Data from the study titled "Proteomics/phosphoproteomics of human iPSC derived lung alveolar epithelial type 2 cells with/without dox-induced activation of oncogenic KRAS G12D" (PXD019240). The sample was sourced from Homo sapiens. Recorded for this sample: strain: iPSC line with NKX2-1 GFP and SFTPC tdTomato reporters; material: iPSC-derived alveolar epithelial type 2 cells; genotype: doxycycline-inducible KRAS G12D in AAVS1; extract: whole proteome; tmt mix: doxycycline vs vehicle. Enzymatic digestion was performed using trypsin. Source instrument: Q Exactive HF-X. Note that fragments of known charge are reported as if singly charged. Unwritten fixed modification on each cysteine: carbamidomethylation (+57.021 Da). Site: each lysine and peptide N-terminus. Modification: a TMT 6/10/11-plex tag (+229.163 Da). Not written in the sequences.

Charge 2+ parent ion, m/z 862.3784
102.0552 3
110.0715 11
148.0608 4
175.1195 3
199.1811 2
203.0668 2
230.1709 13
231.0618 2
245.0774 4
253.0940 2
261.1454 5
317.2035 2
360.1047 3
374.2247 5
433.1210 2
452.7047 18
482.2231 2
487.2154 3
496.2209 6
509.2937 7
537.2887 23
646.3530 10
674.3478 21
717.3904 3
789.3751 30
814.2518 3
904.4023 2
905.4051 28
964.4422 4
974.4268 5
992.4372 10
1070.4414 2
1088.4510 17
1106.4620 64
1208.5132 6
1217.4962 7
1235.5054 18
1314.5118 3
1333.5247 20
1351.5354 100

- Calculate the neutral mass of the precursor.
  (m/z − 1.00728) × 2 = 1722.742 Da.

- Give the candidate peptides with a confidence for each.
  * SGYHDDSDEDLLE, probability 99%

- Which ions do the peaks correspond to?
  - 148.0608: y1 +E
- 261.1454: y2 +L
- 317.2035: b1 +S
- 374.2247: b2 +G
- 537.2887: b3 +Y
- 674.3478: b4 +H
- 789.3751: b5 +D
- 904.4023: b6 +D
- 452.7047: b6++
- 496.2209: b7++ +S
- 1106.4620: b8 +D
- 1235.5054: b9 +E
- 487.2154: b7-H2O++
- 1088.4510: b8-H2O
- 1217.4962: b9-H2O
- 509.2937: a3
- 646.3530: a4
- 203.0668: int(DS)
- 231.0618: int(DD)
- 245.0774: int(DE)
- 253.0940: int(HD)
- 360.1047: int(DED)
- 433.1210: int(DDSD)
- 102.0552: imm E
- 110.0715: imm H
- 230.1709: intact tag

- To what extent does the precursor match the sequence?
  theoretical_mz=862.3784; error=-0.1 ppm.

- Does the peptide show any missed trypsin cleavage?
  Missed cleavages: none.